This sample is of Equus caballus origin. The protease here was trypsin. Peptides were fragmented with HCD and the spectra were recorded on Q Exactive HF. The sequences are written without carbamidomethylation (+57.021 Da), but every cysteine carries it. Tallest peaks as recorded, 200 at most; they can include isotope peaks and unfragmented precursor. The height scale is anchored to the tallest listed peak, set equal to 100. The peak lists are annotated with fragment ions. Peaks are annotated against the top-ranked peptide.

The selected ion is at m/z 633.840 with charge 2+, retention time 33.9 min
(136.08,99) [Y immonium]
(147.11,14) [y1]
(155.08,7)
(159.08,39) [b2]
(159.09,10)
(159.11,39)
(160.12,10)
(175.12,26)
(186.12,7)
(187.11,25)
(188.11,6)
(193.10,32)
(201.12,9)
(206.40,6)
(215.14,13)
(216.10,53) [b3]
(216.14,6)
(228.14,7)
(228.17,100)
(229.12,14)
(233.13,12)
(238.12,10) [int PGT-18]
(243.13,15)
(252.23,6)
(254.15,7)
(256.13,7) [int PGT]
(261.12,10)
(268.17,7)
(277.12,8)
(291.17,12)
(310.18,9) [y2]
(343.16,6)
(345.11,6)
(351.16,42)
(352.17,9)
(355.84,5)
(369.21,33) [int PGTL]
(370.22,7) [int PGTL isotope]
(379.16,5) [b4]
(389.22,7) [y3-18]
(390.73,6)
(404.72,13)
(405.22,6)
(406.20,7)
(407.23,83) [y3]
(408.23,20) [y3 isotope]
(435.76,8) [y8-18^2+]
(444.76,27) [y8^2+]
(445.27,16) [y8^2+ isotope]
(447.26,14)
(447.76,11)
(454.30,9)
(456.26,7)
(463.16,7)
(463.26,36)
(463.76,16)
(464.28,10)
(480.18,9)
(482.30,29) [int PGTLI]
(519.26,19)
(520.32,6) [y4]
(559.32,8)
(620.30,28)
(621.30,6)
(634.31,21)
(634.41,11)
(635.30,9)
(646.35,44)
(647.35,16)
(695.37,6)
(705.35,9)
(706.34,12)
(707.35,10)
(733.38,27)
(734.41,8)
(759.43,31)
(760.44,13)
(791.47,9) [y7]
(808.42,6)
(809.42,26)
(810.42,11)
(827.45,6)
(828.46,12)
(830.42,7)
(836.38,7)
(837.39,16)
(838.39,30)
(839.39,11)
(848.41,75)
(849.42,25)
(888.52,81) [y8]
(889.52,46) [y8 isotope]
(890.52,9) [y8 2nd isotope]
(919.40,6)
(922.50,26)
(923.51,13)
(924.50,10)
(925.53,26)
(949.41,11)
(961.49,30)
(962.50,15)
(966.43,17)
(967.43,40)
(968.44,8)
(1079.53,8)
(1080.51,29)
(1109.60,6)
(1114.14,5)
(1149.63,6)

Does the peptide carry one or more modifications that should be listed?
None to report.

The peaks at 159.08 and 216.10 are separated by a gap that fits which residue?
For a gap of 57.02, the match is glycine (G), with residue mass 57.02.

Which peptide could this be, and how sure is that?
1. SAGYPGTLIPYK, probability 0.99
Likely co-fragmented peptide: SVIEMADLDGSK, 2+, precursor 632.81. Ions: b2 at 187.11, y3 at 291.17, y4 at 406.20, y6 at 634.31, y7 at 705.35, y8 at 836.38